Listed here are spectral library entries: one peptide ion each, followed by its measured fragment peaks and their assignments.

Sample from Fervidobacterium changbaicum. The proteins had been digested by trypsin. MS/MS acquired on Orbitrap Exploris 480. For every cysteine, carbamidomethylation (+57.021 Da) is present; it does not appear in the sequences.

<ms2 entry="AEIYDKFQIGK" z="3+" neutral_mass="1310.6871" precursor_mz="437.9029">
<masses>120.08 129.07 129.10 130.09 136.08 147.11 155.08 173.09 175.12 186.12 189.09 197.13 201.09 204.13 207.09 215.14 226.12 226.55 243.13 244.13 249.16 251.10 258.11 272.07 276.13 279.10 315.13 317.22 360.72 402.16 418.23 428.25 499.77 519.26 592.35 682.32 720.44 795.40 835.47 998.53</masses>
<heights>42 6 56 16 92 22 28 100 7 8 7 11 65 40 6 20 11 45 5 10 29 7 15 7 9 7 8 18 9 11 15 8 29 5 27 9 18 10 34 20</heights>
<annotation>"imm(F)" "" "y1-H2O" "y1-NH3" "imm(Y)" "y1" "" "a2" "" "y2-H2O" "" "" "b2" "y2" "" "int. EI-CO" "" "" "int. EI" "int. DK" "" "int. YD-CO" "" "" "int. FQ" "int. YD" "" "y3" "y6++" "" "y7++" "y4-NH3" "y8++" "int. DKFQ" "y5" "" "y6" "" "y7" "y8"</annotation>
</ms2>
Est. probability: 0.99

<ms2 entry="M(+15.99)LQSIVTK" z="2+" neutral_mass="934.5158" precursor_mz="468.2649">
<masses>120.07 120.08 129.10 130.05 130.09 136.08 141.10 147.08 147.11 156.08 169.13 175.12 197.13 201.12 207.11 226.55 230.15 233.13 235.11 248.16 249.16 250.12 261.13 347.23 389.18 399.74 436.27 450.22 472.29 529.31 547.35 600.35 624.37 657.40 658.38 659.37 675.40 701.40 788.50 798.46</masses>
<heights>16 37 83 20 27 39 14 36 48 16 45 35 11 26 74 100 17 96 13 51 13 20 18 27 18 15 40 17 11 34 32 22 14 13 28 13 45 40 12 44</heights>
<annotation>"" "" "y1-H2O" "" "y1-NH3" "" "" "" "y1" "" "" "" "b2-CH4SO" "" "" "" "y2-H2O" "a2" "" "y2" "" "" "b2" "y3" "b3" "" "precursor-CH4SO++" "" "" "" "y5" "" "b6-CH4SO" "y6-H2O" "y6-NH3" "" "y6" "" "y7" ""</annotation>
</ms2>
Est. probability: 0.99

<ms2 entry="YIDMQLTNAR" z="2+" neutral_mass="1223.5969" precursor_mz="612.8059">
<masses>120.08 129.10 133.04 136.08 171.11 175.12 183.15 187.14 211.15 215.14 216.10 226.54 226.57 229.15 249.16 258.09 272.17 276.10 277.15 357.07 386.15 392.18 461.24 499.23 537.32 556.28 574.33 632.27 652.34 702.39 783.38 789.37 814.34 833.43 930.45 931.44 948.46 950.45 1010.52 1011.49</masses>
<heights>17 12 18 100 11 33 21 7 12 7 9 58 46 20 62 10 9 7 9 7 12 16 9 18 7 7 19 7 9 17 16 7 10 27 7 7 85 11 14 7</heights>
<annotation>"" "" "" "imm(Y)" "" "y1" "" "int. LT-CO" "" "int. LT" "int. TN" "" "" "" "a2" "" "" "" "b2" "" "" "b3" "y4" "" "" "" "y5" "" "" "y6" "" "" "" "y7" "y8-H2O" "y8-NH3" "y8" "" "" ""</annotation>
</ms2>
Est. probability: 0.99

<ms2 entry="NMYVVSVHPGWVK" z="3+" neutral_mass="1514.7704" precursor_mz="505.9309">
<masses>120.08 125.07 129.10 130.09 136.08 147.11 153.07 170.09 171.11 171.15 175.12 185.16 187.14 199.14 212.04 215.14 218.10 226.54 226.57 229.06 235.14 246.09 246.18 263.14 267.12 305.10 341.16 362.20 375.10 409.15 455.25 538.30 546.30 586.33 723.39 750.40 798.41 822.46 909.49 1008.56</masses>
<heights>56 9 31 15 100 22 21 71 10 22 12 19 8 11 8 10 52 49 11 13 50 14 8 29 8 8 12 10 16 8 12 7 9 74 16 11 16 9 40 35</heights>
<annotation>"" "" "y1-H2O" "y1-NH3" "imm(Y)" "y1" "" "" "" "int. VV-CO" "" "" "" "int. VV" "" "" "a2" "" "" "b2-NH3" "int. YV-CO" "b2" "y2" "int. YV" "" "" "int. PGW" "y6++" "" "b3" "y8++" "" "" "y5" "y6" "" "" "y7" "y8" "y9"</annotation>
</ms2>
Est. probability: 0.99

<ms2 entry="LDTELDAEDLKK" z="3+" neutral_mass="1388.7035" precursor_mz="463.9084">
<masses>120.08 129.10 130.09 136.08 144.07 147.11 157.13 171.08 175.12 183.11 185.09 189.09 199.07 201.12 203.10 213.09 215.14 217.08 226.56 229.12 231.10 242.19 275.21 316.11 328.11 340.15 346.13 388.29 431.14 441.20 459.21 503.32 521.78 544.22 629.81 632.36 703.40 818.42 931.51 1060.54</masses>
<heights>20 100 14 16 15 26 11 20 10 38 10 32 34 50 55 11 13 25 20 43 60 10 27 15 45 10 21 23 16 11 9 25 14 14 8 19 44 85 65 19</heights>
<annotation>"" "y1-H2O" "y1-NH3" "" "" "y1" "" "" "" "" "" "int. DT-CO" "int. DT-H2O" "a2" "int. TE-CO" "int. TE-H2O" "" "int. DT" "" "b2" "int. TE" "int. LK" "y2" "int. DAE" "int. DTE-H2O" "" "int. DTE" "y3" "int. DAED" "b4-H2O" "b4" "y4" "y9-H2O++" "" "y11-H2O++" "y5" "y6" "y7" "y8" "y9"</annotation>
</ms2>
Est. probability: 0.99

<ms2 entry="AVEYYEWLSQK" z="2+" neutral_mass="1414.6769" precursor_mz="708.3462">
<masses>120.08 129.10 130.09 136.08 143.12 147.11 171.11 175.12 183.15 187.07 200.14 205.08 211.14 226.56 229.15 248.16 265.12 293.11 300.15 362.20 475.29 511.25 528.28 531.27 661.37 774.36 790.41 809.37 810.38 811.40 922.45 923.46 953.47 1021.41 1116.53 1135.46 1136.46 1206.50 1207.48 1245.57</masses>
<heights>28 38 13 89 100 25 68 18 47 13 18 13 31 48 13 13 17 16 24 33 16 26 64 35 23 13 26 33 25 16 18 19 35 24 22 15 16 31 30 20</heights>
<annotation>"" "y1-H2O" "y1-NH3" "imm(Y)" "a2" "y1" "b2" "" "" "" "" "" "" "" "" "" "int. EY-CO" "int. EY" "b3" "y3" "y4" "" "" "" "y5" "" "y6" "" "" "" "" "" "y7" "" "y8" "" "" "" "" "y9"</annotation>
</ms2>
Est. probability: 0.99